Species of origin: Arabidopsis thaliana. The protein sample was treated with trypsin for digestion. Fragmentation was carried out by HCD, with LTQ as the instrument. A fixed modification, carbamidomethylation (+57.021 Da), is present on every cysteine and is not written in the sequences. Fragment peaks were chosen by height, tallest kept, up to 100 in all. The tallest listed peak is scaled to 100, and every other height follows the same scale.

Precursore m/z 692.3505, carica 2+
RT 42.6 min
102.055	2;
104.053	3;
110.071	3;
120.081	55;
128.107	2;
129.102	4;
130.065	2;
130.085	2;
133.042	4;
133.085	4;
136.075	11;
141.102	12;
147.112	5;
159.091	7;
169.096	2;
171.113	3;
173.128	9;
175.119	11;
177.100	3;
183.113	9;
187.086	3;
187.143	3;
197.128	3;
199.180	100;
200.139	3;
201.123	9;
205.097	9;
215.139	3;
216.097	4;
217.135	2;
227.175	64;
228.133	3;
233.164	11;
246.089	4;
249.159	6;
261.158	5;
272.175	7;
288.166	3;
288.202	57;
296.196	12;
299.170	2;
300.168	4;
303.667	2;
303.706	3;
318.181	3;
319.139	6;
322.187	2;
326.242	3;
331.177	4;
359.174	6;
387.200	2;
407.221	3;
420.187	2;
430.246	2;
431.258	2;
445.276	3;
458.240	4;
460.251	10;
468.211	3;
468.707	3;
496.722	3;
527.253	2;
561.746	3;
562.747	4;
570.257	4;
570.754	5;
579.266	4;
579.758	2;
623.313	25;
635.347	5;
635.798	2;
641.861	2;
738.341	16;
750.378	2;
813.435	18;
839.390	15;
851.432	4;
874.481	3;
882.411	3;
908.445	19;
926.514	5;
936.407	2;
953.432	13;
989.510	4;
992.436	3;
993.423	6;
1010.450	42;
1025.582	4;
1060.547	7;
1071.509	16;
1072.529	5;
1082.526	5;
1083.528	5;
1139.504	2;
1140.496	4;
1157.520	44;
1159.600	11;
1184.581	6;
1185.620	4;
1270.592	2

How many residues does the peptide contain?
Its length is 12 residues.

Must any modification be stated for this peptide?
Nope.

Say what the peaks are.
175.119 → y1 +R
288.202 → y2 +L
460.251 → y4 +GD
623.313 → y5 +Y
738.341 → y6 +D
839.390 → y7 +T
953.432 → y8 +N
1010.450 → y9 +G
1157.520 → y10 +F
579.266 → y10^2+
1270.592 → y11 +L
227.175 → b2 +LL
936.407 → y8-NH3
468.211 → y8-H2O^2+
468.707 → y8-NH3^2+
992.436 → y9-H2O
993.423 → y9-NH3
496.722 → y9-H2O^2+
1139.504 → y10-H2O
1140.496 → y10-NH3
570.257 → y10-H2O^2+
570.754 → y10-NH3^2+
199.180 → a2
177.100 → int FG-CO
205.097 → int FG
216.097 → int NT
233.164 → int LF-CO
261.158 → int LF
318.181 → int LFG
319.139 → int FGN
420.187 → int FGNT
120.081 → imm(F)
136.075 → imm(Y)

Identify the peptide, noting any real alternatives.
LLFGNTDYGDLR
Match confidence: firm
Probably mixed in: VTLYGTDAEIFR (2+, m/z 692.86): b2 201.123, y2 322.187, y5 635.347, y6 750.378, y8 908.445, y9 1071.509